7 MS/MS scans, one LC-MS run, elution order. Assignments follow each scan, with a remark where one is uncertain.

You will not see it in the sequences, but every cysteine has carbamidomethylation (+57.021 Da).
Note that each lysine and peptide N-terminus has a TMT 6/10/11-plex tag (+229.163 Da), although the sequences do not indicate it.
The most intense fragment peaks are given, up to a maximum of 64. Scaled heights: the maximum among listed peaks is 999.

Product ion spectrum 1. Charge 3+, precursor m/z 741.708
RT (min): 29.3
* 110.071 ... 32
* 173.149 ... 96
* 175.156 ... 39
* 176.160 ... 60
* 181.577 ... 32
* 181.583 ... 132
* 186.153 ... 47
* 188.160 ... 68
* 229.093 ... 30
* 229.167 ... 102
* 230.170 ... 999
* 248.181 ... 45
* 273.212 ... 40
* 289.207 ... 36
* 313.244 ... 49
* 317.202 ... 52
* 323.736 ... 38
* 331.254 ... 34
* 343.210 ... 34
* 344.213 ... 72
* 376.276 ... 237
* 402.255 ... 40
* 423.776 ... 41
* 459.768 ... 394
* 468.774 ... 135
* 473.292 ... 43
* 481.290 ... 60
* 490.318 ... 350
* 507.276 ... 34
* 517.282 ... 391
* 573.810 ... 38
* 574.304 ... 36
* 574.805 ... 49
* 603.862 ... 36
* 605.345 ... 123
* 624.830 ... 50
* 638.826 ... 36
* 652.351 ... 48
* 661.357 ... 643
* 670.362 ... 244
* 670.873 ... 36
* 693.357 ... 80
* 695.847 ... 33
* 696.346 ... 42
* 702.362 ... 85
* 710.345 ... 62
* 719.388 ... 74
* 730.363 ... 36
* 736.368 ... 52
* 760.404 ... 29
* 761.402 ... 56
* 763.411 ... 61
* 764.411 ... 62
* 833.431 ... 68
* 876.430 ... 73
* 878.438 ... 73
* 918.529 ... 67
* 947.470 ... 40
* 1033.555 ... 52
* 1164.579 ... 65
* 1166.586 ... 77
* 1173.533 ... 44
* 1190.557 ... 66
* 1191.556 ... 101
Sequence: SKEDN[+0.9840]NENNNDNK - 99%
What each peak is: intact tag (230.170) | a1 (289.207) | b1 (317.202) | y1 (376.276) | b3(2+) (402.255) | b4(2+) (459.768) | y2-NH3 (473.292) | y2 (490.318) | b5(2+) (517.282) | b6(2+) (574.304) | b6(2+) 13C (574.805) | y3 (605.345) | b7(2+) (638.826) | b8(2+) (695.847) | b8(2+) 13C (696.346) | y4-NH3 (702.362) | y4 (719.388) | y5 (833.431) | b4 (918.529) | y6 (947.470) | b5 (1033.555) | y8-NH3 (1173.533) | y8 (1190.557)

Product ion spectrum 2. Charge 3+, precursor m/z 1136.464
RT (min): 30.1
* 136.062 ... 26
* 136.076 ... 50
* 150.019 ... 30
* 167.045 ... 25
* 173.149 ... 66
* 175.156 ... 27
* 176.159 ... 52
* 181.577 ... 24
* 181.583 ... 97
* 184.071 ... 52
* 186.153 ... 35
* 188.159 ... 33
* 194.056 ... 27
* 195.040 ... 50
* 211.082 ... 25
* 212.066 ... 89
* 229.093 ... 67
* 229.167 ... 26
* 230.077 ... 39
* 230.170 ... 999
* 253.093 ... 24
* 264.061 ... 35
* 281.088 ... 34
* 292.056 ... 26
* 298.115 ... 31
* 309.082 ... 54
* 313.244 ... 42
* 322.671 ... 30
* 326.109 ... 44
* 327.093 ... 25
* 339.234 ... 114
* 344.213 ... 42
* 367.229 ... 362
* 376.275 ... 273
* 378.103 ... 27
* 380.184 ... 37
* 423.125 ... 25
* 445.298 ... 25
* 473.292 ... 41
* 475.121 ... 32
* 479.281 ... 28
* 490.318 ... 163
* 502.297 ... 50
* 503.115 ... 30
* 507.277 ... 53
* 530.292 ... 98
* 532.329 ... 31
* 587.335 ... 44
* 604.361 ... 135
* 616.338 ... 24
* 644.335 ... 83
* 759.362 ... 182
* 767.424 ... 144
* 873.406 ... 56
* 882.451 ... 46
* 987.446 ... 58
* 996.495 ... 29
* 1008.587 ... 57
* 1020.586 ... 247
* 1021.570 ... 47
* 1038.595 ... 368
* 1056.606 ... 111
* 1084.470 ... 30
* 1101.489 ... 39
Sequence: HYNDNNNNNNDDNNS[+79.9663]NNNNDYNNK selected as M+1 - 90%
What each peak is: imm Y (136.076) | intact tag (230.170) | b3(2+) (322.671) | a1 (339.234) | b1 (367.229) | y1 (376.275) | b4(2+) (380.184) | y2-NH3 (473.292) | y2 (490.318) | a2 (502.297) | b2 (530.292) | y3-NH3 (587.335) | y3 (604.361) | a3 (616.338) | b3 (644.335) | b4 (759.362) | y4 (767.424) | b5 (873.406) | y5 (882.451) | b6 (987.446) | y6 (996.495) | b7-NH3 (1084.470) | b7 (1101.489)

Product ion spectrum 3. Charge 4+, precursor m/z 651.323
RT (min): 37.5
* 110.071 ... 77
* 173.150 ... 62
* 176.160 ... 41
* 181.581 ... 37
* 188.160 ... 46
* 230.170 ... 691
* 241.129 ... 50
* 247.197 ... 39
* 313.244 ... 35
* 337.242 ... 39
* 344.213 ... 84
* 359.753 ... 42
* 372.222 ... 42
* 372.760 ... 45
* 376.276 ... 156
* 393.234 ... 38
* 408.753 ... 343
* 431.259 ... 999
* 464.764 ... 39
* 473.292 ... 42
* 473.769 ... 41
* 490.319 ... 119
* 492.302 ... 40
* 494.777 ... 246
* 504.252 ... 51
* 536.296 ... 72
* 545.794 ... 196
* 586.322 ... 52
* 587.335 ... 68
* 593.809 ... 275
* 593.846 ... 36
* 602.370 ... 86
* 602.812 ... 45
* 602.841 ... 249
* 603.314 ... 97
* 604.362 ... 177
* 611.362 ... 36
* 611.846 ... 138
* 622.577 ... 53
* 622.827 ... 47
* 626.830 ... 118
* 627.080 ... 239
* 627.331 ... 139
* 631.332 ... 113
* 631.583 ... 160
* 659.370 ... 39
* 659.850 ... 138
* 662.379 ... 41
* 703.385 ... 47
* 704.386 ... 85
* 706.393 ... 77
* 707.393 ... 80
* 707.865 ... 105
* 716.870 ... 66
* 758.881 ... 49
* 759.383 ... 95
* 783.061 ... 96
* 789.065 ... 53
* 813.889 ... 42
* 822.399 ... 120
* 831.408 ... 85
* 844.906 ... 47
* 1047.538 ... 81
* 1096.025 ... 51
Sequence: NKN[+0.9840]GDT[+79.9663]DIDNDTRNNK - 90%
What each peak is: intact tag (230.170) | b1 (344.213) | y4-NH3(2+) (372.222) | y1 (376.276) | b3(2+) (408.753) | y5(2+) (431.259) | y2-NH3 (473.292) | y2 (490.319) | b5(2+) (494.777) | b6-H3PO4(2+) (536.296) | y7(2+) (545.794) | y3-NH3 (587.335) | b7-H3PO4(2+) (593.809) | y3 (604.362) | p-H3PO4(4+) (626.830) | p-H3PO4(4+) 13C (627.080) | p-H3PO4(4+) 13C2 (627.331) | y9(2+) (659.850) | b9-H3PO4(2+) (707.865) | y11-H3PO4(2+) (758.881) | b11-H3PO4(2+) (822.399) | y13-H3PO4(2+) (844.906)

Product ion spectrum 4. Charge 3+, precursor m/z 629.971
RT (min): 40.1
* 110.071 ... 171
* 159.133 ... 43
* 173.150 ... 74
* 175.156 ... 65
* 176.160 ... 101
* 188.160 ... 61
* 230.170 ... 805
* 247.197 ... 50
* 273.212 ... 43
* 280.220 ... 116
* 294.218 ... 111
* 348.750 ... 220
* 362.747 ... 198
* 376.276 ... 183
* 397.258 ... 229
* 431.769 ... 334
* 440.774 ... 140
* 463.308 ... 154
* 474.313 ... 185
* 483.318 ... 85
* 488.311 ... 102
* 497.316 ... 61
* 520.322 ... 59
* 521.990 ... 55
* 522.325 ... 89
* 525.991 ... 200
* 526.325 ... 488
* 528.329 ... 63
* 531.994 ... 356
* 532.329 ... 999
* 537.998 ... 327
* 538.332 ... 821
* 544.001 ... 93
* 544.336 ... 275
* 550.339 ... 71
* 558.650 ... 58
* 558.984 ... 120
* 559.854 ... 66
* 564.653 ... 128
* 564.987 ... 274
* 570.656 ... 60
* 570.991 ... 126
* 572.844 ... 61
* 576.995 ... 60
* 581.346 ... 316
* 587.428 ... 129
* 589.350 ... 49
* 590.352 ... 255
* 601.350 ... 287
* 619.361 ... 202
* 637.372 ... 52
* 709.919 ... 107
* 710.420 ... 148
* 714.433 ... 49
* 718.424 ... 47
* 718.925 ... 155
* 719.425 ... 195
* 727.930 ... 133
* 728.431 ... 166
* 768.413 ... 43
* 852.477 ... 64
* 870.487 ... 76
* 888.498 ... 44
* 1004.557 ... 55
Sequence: KHS[+79.9663]SIS[+79.9663]S[+79.9663]SK - 50% / KHS[+79.9663]S[+79.9663]IS[+79.9663]SSK - 40% / KHS[+79.9663]S[+79.9663]ISS[+79.9663]SK - 5%
The peaks do not settle the modification site.
What each peak is (top candidate): imm H (110.071) | intact tag (230.170) | b1(2+) (294.218) | b2(2+) (362.747) | y1 (376.276) | b3-H3PO4(2+) (397.258) | b4-H3PO4(2+) (440.774) | y2 (463.308) | b5-H3PO4(2+) (497.316) | y3-H3PO4 (532.329) | b1 (587.428)

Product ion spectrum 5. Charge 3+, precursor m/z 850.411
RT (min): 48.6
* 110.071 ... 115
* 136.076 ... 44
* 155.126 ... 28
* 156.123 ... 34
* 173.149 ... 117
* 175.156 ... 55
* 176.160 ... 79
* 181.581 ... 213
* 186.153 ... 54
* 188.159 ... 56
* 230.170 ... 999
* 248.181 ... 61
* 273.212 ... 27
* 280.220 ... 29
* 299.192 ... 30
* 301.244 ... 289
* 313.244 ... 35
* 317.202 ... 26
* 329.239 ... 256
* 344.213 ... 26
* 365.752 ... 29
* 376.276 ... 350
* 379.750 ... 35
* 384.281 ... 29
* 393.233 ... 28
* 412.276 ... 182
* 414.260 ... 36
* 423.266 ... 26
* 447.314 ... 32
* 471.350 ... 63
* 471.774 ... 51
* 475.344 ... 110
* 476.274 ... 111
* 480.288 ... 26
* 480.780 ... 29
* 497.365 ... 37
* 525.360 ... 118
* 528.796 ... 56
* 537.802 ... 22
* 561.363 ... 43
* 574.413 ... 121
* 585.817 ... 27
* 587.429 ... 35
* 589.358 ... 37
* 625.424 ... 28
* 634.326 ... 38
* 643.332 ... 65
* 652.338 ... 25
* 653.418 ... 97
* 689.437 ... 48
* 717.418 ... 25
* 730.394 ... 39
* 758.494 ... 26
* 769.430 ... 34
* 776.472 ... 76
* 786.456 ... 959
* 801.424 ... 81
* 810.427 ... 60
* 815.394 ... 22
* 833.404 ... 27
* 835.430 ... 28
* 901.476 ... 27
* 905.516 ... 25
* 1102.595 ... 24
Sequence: KGNS[+79.9663]N[+0.9840]NNDM[+15.9949]NESDVVK - 85%
What each peak is: intact tag (230.170) | y1 (376.276) | b3(2+) (379.750) | b4-H3PO4(2+) (414.260) | b5-H3PO4(2+) (471.774) | y2 (475.344) | b6-H3PO4(2+) (528.796) | y3 (574.413) | b7-H3PO4(2+) (585.817) | b1 (587.429) | b8-H3PO4(2+) (643.332) | y4 (689.437) | b3 (758.494) | y5 (776.472) | y6 (905.516) | y8-CH4SO (1102.595)

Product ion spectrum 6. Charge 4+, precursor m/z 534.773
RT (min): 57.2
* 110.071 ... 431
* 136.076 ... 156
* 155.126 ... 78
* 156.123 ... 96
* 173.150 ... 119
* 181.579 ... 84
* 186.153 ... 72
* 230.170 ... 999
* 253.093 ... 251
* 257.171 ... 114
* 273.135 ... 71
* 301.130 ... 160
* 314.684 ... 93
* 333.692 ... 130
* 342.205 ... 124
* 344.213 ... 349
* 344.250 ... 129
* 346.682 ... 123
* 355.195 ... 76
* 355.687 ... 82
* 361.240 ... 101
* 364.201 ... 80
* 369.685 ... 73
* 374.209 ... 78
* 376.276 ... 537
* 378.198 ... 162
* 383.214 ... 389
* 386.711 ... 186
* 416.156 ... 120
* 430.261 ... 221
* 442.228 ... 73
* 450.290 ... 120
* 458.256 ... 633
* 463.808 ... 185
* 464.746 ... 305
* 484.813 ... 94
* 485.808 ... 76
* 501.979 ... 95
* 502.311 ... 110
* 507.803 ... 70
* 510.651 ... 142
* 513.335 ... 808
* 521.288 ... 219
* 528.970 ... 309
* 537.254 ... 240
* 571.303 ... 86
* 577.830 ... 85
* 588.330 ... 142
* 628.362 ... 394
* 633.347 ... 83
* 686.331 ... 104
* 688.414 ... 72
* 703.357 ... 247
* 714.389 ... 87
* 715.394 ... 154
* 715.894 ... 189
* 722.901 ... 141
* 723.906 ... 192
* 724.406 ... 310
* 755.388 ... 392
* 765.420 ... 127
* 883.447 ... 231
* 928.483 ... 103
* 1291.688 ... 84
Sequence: NNIS[+79.9663]DQIIYHDHK selected as M+1 - 99%
What each peak is: imm H (110.071) | imm Y (136.076) | intact tag (230.170) | HD internal (253.093) | y2(2+) (257.171) | YH-CO internal (273.135) | YH internal (301.130) | y3(2+) (314.684) | b1 (344.213) | y4-H2O(2+) (374.209) | y1 (376.276) | y4(2+) (383.214) | YHD internal (416.156) | a2 (430.261) | b2 (458.256) | y5(2+) (464.746) | y2 (513.335) | y6(2+) (521.288) | y7(2+) (577.830) | y3 (628.362) | y8-NH3(2+) (633.347) | b5-H3PO4 (755.388) | y4 (765.420) | b6-H3PO4 (883.447) | y5 (928.483)

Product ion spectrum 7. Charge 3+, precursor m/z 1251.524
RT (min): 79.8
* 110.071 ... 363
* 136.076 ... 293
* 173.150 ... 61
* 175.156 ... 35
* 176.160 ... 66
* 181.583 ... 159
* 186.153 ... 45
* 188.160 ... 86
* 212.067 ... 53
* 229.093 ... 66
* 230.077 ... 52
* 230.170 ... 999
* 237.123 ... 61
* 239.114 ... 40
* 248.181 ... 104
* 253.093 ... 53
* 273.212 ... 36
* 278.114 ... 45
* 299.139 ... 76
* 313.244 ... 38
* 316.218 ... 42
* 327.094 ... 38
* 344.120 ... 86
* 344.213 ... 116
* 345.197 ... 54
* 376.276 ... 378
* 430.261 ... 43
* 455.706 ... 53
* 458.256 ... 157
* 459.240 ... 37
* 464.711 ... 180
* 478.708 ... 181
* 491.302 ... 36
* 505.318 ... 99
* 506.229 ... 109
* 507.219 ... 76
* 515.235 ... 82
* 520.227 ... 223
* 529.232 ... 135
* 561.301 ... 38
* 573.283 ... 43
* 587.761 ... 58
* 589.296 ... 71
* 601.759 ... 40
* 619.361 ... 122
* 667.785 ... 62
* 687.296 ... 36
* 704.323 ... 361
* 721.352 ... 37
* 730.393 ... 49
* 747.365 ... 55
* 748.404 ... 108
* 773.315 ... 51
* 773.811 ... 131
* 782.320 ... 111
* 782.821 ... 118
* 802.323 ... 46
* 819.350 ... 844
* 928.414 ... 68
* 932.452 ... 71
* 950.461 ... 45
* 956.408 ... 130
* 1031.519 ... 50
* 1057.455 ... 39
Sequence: NNMDDHTYNNDLYYYNDNNVS[+79.9663]DENEK selected as M+1 - 65% / NNMDDHTYNNDLY[+79.9663]YYNDNNVSDENEK selected as M+1 - 15% / NNMDDHTYNNDLYY[+79.9663]YNDNNVSDENEK selected as M+1 - 10% / NNMDDHTYNNDLYYY[+79.9663]NDNNVSDENEK selected as M+1 - 10%
The peaks do not settle the modification site.
What each peak is (top candidate): imm H (110.071) | imm Y (136.076) | NN internal (229.093) | ND internal (230.077) | intact tag (230.170) | HT internal (239.114) | DH internal (253.093) | YN internal (278.114) | a1 (316.218) | NND internal (344.120) | b1 (344.213) | y1 (376.276) | a2 (430.261) | b2 (458.256) | b6(2+) (478.708) | y2 (505.318) | b7-H2O(2+) (520.227) | b7(2+) (529.232) | a3 (561.301) | y8-H3PO4(2+) (573.283) | b3 (589.296) | b8-H2O(2+) (601.759) | y3 (619.361) | b9(2+) (667.785) | b4-NH3 (687.296) | b4 (704.323) | y4-H2O (730.393) | y4 (748.404) | b11-H2O(2+) (773.315) | b11-NH3(2+) (773.811) | b11(2+) (782.320) | b11(2+) 13C (782.821) | b5-NH3 (802.323) | b5 (819.350) | a6 (928.414) | y6-H3PO4 (932.452) | b6 (956.408) | y7-H3PO4 (1031.519) | b7 (1057.455)

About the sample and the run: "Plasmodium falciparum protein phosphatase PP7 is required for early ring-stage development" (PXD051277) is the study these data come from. This one is from Plasmodium falciparum 3D7. Sample conditions: strain: 3D7 DiCre PP7-HA:loxP; material: schizonts (saponin-lysed parasite pellet); medium: RPMI 1640 with Albumax II in human erythrocytes; extract: SMOAC phosphopeptide enrichment, basic reversed-phase fractionation; tmt channels: vehicle (DMSO) vs rapamycin-induced PP7 disruption, 5 each; fraction: fraction 4. Digestion enzyme: trypsin. The mass spectrometer used was Orbitrap Eclipse, with HCD as the fragmentation method.